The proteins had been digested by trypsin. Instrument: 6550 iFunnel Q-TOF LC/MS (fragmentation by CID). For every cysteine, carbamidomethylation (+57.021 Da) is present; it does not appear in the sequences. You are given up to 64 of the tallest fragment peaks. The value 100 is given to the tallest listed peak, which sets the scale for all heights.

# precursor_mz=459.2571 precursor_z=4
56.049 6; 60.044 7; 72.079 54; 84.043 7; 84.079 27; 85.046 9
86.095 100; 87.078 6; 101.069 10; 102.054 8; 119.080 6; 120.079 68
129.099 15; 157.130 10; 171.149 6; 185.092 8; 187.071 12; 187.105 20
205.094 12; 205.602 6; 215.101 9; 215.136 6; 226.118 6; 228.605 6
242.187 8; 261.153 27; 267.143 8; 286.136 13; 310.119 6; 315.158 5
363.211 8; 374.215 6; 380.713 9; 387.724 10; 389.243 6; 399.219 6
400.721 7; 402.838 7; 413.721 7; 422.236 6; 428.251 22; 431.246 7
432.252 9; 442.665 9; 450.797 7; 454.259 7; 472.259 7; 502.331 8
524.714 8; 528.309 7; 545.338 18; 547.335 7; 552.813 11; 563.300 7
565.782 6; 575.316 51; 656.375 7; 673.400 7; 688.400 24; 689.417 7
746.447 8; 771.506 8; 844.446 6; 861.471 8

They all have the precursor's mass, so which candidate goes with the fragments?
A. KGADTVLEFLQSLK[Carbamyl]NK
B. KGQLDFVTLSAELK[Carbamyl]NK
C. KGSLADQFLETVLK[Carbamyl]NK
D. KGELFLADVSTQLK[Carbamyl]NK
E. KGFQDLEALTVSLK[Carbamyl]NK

The answer is KGELFLADVSTQLK[Carbamyl]NK, option D. Ion types: b and y; matched: 7 for A, 5 for B, 5 for C, 12 for D and 5 for E.

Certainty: 0.90
Assigned peaks: 261.153: y2, 432.252: y3, 545.338: y4, 673.400: y5, 387.724: y6^2, 861.471: y7, 431.246: y7^2, 380.713: y13^4, 315.158: b3, 428.251: b4, 575.316: b5, 688.400: b6, 844.446: b15^2, 563.300: b15^3, 528.309: y4-NH3, 656.375: y5-NH3, 422.236: y7-H2O^2, 472.259: y8-NH3^2, 187.071: int GE, 187.105: int VS, 215.101: int DV, 286.136: int ADV, 399.219: int LADV, 60.044: S immonium, 72.079: V immonium, 84.043: E-H2O immonium, 84.079: K-NH3 immonium, 86.095: L/I immonium, 101.069: Q immonium, 102.054: E immonium, 120.079: F immonium